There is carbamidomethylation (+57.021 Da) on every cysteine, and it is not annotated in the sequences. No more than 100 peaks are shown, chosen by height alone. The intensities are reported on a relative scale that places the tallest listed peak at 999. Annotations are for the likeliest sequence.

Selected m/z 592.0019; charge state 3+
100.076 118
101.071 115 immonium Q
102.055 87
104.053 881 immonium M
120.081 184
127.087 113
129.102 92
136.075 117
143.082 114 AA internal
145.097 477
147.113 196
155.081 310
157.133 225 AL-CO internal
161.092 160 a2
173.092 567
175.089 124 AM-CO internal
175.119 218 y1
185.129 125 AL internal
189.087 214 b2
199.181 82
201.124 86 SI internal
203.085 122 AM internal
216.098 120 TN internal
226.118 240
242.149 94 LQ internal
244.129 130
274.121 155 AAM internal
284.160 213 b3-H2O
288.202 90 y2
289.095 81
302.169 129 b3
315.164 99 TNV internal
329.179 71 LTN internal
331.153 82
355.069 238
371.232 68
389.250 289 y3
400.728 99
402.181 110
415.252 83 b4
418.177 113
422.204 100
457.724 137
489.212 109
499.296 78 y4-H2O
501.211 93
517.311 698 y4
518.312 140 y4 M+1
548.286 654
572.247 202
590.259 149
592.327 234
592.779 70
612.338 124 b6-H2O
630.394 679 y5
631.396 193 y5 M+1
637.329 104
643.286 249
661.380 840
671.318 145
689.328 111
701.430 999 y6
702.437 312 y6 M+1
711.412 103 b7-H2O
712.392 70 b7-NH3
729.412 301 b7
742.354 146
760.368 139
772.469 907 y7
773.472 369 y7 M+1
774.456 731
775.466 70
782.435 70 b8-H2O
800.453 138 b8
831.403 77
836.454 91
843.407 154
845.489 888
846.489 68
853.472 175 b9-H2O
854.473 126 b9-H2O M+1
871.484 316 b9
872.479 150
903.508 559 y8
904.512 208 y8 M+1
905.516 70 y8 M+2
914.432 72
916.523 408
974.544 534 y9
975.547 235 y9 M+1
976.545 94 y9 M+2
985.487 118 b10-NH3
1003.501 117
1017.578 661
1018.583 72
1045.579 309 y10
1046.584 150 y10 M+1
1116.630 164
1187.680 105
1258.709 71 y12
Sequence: TSILTNVAAMAALQTLR (confidence 99%)
Molecular formula: C76H136N22O24S
Mass error: +1.1 ppm
Matched intensity: 52%
Bonds covered: 14 of 16
Precursor neutral mass: 1772.984 Da
Likely co-fragmented peptide: ATASGMAAVTAAILCQLK (3+, m/z 592.98): y1 = 147.11, b2 = 173.09, b3 = 244.13, y4 = 548.29, b7 = 590.26, b9 = 760.37, y6 = 774.46, y7 = 845.49, y8 = 916.52, y9 = 1017.58, y11 = 1187.68

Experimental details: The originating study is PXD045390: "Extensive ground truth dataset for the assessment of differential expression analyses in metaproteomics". Enzyme used for proteolysis: trypsin. Mass spectrometer Orbitrap Exploris 480, fragmentation HCD.